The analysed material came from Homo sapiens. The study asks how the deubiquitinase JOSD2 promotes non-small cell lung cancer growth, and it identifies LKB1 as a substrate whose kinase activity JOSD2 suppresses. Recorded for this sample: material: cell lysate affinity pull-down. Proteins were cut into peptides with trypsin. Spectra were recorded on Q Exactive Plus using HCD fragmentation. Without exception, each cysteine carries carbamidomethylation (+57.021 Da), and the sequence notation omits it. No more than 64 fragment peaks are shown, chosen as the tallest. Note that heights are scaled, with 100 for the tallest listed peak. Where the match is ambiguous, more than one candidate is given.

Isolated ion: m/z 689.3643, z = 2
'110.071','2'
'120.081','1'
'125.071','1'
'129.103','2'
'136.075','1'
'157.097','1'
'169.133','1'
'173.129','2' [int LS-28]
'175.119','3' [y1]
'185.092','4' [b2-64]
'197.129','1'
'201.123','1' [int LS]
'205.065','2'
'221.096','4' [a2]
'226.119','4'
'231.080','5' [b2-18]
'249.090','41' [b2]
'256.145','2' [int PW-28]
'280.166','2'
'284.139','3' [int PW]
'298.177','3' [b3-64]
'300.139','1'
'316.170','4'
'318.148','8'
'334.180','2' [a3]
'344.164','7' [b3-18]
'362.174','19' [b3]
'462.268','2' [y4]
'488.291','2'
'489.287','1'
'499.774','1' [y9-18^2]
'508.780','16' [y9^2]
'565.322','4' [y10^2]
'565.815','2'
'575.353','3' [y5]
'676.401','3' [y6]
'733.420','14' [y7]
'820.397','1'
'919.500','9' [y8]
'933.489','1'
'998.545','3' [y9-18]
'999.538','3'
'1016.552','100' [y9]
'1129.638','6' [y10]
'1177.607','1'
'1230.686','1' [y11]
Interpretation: M[Oxidation]TLPWGTLSSLR
ID confidence: near certain, 99%
Other possibilities: nothing close
Mods: oxidation on M1
Formula: C61H100N16O18S
Explained intensity: 86%
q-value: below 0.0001
From protein: Lysine-specific demethylase 9 (RSBN1, Q5VWQ0)
Position in protein: 506-517
Neutral mass: 1376.714 Da
Order not fixed by the main ion series: S9-L11